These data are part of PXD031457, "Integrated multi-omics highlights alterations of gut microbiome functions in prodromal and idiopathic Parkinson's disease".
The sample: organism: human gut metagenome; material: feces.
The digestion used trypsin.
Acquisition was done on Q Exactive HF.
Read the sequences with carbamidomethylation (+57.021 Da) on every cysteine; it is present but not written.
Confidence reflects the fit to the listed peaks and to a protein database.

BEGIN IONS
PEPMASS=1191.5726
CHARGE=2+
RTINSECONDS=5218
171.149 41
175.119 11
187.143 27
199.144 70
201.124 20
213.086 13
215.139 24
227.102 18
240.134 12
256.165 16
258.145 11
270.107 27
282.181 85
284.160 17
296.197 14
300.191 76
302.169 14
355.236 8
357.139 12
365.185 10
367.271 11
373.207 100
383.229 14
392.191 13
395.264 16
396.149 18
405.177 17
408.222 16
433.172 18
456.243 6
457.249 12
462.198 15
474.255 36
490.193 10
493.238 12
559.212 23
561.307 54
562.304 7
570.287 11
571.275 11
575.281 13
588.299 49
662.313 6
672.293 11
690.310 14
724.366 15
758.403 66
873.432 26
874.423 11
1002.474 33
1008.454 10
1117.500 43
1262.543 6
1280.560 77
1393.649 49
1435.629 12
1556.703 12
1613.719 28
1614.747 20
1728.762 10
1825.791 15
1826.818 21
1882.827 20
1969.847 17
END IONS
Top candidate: VVTISGPDGYIYDPDGVSGDKID 99%
Modifications: none; Elemental formula: C105H160N24O39; Mass error: +1.3 ppm; Bond coverage: 12 of 22; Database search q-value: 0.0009; Precursor neutral mass: 2381.131 Da; Specificity: one end was not made by the enzyme; Residues the ladder does not order: P14-D23
Labelled peaks:
- 171.149: a(2)
- 199.144: b(2)
- 240.134: ISG-H2O internal
- 258.145: ISG internal
- 270.107: GPD internal
- 282.181: b(3)-H2O
- 284.160: TIS-H2O internal
- 300.191: b(3)
- 302.169: TIS internal
- 357.139: SGPD internal
- 395.264: b(4)-H2O
- 433.172: PDGY internal
- 1002.474: y(10)
- 1117.500: y(11)
- 1262.543: y(12)-H2O
- 1280.560: y(12)
- 1393.649: y(13)
- 1556.703: y(14)
- 1613.719: y(15)
- 1728.762: y(16)
- 1825.791: y(17)
- 1882.827: y(18)
- 1969.847: y(19)